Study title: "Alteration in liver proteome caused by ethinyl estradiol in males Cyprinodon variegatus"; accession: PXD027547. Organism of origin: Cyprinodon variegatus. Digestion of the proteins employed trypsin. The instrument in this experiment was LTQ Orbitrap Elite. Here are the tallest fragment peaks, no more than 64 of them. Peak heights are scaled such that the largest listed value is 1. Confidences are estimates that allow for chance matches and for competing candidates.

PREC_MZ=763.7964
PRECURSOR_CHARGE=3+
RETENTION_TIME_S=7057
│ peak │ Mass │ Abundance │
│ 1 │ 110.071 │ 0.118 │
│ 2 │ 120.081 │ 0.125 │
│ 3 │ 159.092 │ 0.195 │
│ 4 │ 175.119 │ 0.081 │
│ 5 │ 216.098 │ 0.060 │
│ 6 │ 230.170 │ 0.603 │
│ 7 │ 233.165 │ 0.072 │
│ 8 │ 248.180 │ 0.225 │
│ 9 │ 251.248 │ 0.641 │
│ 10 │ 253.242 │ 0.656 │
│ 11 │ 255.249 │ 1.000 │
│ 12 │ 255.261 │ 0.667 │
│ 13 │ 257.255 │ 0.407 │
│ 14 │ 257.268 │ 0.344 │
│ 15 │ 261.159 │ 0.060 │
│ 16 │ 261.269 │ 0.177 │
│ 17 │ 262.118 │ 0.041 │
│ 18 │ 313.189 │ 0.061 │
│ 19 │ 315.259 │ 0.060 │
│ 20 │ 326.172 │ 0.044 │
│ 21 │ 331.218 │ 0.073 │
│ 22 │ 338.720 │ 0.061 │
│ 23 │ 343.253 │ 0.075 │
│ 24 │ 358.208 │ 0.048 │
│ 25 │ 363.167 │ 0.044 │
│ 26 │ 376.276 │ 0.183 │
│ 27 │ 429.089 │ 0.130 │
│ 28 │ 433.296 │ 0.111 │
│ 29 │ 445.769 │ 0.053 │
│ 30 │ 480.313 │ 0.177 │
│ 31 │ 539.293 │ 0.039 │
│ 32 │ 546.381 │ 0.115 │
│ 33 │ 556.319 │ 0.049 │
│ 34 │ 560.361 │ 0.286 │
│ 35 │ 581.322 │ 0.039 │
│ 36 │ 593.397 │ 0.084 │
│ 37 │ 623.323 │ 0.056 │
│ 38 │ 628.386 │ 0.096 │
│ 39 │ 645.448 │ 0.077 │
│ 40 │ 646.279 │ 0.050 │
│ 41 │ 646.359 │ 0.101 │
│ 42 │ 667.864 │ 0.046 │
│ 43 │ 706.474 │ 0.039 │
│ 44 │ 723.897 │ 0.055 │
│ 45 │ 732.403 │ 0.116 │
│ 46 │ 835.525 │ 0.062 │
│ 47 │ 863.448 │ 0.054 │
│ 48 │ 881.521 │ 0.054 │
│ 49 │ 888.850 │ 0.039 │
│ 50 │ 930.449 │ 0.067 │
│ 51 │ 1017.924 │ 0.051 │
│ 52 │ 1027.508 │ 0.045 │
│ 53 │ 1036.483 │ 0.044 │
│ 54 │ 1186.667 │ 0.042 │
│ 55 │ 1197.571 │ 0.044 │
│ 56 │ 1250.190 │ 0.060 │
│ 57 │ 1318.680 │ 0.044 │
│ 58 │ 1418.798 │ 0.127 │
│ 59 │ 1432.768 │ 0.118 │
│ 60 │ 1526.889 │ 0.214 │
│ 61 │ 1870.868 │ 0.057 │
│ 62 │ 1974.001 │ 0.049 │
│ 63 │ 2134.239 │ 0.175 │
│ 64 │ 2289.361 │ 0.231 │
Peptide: (+229.16)-LAVDHEAVRPDLVVLGK(+229.16) - 90%
Formula: C98[13C]8H179N25[15N]2O28
From protein: Ornithine aminotransferase (A0A3Q2EC45)
Protein's organism: Cyprinodon variegatus
Stretches of unproven order: A2-D4, H5-D11, L12-V13
Peaks accounted for: y1 376.276, y2 433.296, y3 546.381, y4 645.448, b1 343.253, b4 628.386, b11 1432.768, a1 315.259, precursor 2289.361, imm. H 110.071, whole tag 230.170